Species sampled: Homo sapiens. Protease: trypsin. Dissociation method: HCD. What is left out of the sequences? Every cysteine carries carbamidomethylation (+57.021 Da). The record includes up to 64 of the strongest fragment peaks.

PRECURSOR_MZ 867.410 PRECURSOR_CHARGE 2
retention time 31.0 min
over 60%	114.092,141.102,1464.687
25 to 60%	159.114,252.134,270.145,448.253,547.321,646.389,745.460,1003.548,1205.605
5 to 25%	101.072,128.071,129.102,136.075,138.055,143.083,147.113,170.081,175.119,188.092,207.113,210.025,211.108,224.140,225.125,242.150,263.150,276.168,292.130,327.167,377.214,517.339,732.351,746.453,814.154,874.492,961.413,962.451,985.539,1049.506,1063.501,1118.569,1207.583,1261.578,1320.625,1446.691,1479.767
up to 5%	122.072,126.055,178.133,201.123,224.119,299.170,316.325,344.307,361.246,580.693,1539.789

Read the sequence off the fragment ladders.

The 2+ precursor at m/z 867.410 corresponds to a neutral mass of 1732.805 Da.

y series (read from the C-terminus; start 19.018, water plus a proton):
y1 175.119: +156.101 = R
y2 276.168: +101.049 = T
y3 377.214: +101.046 = T
y4 448.253: +71.039 = A
y5 547.321: +99.068 = V
y6 646.389: +99.068 = V
y7 745.460: +99.071 = V
y8 874.492: +129.032 = E
y9 1003.548: +129.056 = E
y10 1118.569: +115.021 = D
y11 1205.605: +87.036 = S
y12 1320.625: +115.020 = D
y14 1464.687: +144.062 = a gap, perhaps G + S
Step from the final y ion to the whole peptide (MH+): 269.13 = a gap (residues unknown)

Stepping through the b ions from the N-terminus, beginning from a proton (1.007):
b ion 270.145: +269.138 = a gap (residues unknown)
b ion 327.167: +57.022 = G

From b 327.167, y 1320.625 and the neutral mass: 87.03 = S

These steps get as far as {269.138}GSDSDEEVVVATTR, leaving the gaps open.

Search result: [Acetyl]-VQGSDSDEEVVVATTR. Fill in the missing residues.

269.138 = [Acetyl]-VQ (calculated 269.138)
Whole peptide: calculated 1732.812 Da, measured 1732.805.

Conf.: 99%
Fragment matches:
y1 175.119
y2 276.168
y3 377.214
y4 448.253
y5 547.321
y6 646.389
y7 745.460
y8 874.492
y9 1003.548
y10 1118.569
y11 1205.605
y12 1320.625
y14 1464.687
b2 270.145
b3 327.167
y9-H2O 985.539
y14-H2O 1446.691
b2-H2O 252.134
a1 114.092
a2 242.150
a3 299.170
imm Q 101.072